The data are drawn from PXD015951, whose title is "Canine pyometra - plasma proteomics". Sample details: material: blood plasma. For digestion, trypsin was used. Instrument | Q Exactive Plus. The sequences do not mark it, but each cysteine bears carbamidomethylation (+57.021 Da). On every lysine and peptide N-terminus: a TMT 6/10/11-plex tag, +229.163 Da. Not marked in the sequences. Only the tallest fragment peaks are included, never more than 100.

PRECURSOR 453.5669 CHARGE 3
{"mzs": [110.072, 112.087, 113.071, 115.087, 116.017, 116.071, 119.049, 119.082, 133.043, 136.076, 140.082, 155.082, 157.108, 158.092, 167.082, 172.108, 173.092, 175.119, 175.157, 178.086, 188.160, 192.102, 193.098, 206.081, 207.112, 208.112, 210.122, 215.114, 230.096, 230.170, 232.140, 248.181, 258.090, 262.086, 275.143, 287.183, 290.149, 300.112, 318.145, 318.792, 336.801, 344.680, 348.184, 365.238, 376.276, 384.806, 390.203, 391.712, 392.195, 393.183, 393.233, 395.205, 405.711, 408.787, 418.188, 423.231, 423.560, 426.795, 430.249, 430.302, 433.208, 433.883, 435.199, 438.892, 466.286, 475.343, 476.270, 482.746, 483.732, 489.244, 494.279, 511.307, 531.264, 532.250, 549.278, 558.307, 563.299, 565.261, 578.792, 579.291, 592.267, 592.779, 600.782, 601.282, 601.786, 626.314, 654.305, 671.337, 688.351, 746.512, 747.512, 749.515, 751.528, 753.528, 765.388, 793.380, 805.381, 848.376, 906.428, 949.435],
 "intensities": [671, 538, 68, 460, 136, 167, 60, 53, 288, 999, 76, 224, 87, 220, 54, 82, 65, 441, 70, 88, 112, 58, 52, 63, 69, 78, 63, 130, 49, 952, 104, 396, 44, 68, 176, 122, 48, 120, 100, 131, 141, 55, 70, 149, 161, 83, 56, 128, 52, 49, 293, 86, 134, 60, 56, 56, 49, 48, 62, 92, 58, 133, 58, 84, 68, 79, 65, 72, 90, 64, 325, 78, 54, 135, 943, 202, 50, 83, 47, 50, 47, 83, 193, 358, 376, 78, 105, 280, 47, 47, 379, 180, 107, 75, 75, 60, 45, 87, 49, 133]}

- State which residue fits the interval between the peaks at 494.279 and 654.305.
  The match is cysteine (C) with carbamidomethylation: gap 160.026, residue mass 160.031.

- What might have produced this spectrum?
  - YTCRPGYGR | firm

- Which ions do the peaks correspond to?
  112.087 (Imm-R-NH3), 133.043 (Imm-C(cam)), 136.076 (Imm-Y), 157.108 (y1-H2O), 158.092 (y1-NH3), 175.119 (y1), 215.114 (y2-NH3), 230.170 (tag ion), 232.140 (y2), 275.143 (y5++), 318.145 (PGY internal), 344.680 (y6-NH3++), 365.238 (a1), 393.233 (b1), 395.205 (y3), 405.711 (b4++), 418.188 (TCR internal), 433.208 (y7++), 435.199 (y4-NH3), 466.286 (a2), 476.270 (b2-H2O), 482.746 (b6++), 483.732 (y8++), 494.279 (b2), 532.250 (y5-NH3), 549.278 (y5), 626.314 (a3), 654.305 (b3), 688.351 (y6-NH3), 793.380 (b4-NH3), 848.376 (y7-NH3), 949.435 (y8-NH3)

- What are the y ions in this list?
  y1, y2, y3, y5, y7 and y8.

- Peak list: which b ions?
  b1, b2, b3, b4 and b6.